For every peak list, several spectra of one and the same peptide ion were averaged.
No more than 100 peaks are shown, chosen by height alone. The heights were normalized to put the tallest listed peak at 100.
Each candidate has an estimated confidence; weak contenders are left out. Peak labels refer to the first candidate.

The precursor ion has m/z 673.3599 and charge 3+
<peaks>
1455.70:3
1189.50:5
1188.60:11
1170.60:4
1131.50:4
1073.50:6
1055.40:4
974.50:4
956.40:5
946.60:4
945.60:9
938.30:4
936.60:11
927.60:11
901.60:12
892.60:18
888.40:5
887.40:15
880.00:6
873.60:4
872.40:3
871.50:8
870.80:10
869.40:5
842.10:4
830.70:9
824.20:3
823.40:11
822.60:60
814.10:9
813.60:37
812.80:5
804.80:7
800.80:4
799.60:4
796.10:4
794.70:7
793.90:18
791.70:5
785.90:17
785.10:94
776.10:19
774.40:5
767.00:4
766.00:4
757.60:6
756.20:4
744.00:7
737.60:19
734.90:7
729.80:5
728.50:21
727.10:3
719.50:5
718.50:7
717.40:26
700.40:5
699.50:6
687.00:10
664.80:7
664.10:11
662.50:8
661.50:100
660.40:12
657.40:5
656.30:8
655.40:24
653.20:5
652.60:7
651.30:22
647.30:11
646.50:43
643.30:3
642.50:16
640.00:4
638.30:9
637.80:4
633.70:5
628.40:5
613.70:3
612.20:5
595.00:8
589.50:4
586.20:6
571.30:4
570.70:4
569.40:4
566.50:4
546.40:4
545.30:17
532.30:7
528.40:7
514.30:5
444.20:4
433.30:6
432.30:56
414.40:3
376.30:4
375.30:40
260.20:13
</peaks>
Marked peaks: 260.20 -> y2 +LK | 375.30 -> y3 +D | 432.30 -> y4 +G | 545.30 -> y5 +L | 646.50 -> y6 +T | 717.40 -> y7 +A | 830.70 -> y8 +L | 945.60 -> y9 +D | 566.50 -> y11 2+ +SV | 744.00 -> y14 2+ +QNL | 901.60 -> y17 2+ +TTL | 532.30 -> b5 | 660.40 -> b6 +Q | 774.40 -> b7 +N | 887.40 -> b8 +L | 974.50 -> b9 +S | 1073.50 -> b10 +V | 1188.60 -> b11 +D | 595.00 -> b11 2+ | 651.30 -> b12 2+ +L | 687.00 -> b13 2+ +A | 737.60 -> b14 2+ +T | 793.90 -> b15 2+ +L | 822.60 -> b16 2+ +G | 880.00 -> b17 2+ +D | 936.60 -> b18 2+ +L | 628.40 -> y6-H2O | 699.50 -> y7-H2O | 892.60 -> y17-H2O 2+ | 1170.60 -> b11-H2O | 728.50 -> b14-H2O 2+ | 785.10 -> b15-H2O 2+ | 813.60 -> b16-H2O 2+ | 642.50 -> b12-H2O 2+ or b6-H2O | 927.60 -> b18-H2O 2+ or y9-H2O | 376.30 -> y3 isotope | 433.30 -> y4 isotope | 546.40 -> y5 isotope | 718.50 -> y7 isotope | 888.40 -> b8 isotope | 946.60 -> y9 isotope | 1189.50 -> b11 isotope
Matches: {"TDTTLQNLSVDLATLGDLK": "99%"}
Modifications: none | Molecular formula: C86H148N22O33 | Matched intensity: 61% | Cleavages seen: 15 of 18 | Order not fixed by the main ion series: T1-D2, T3-L5

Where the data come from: The biological source of the sample is Schizosaccharomyces pombe. Fragmentation used: CID. Expect fragment mass errors of up to 0.5 m/z.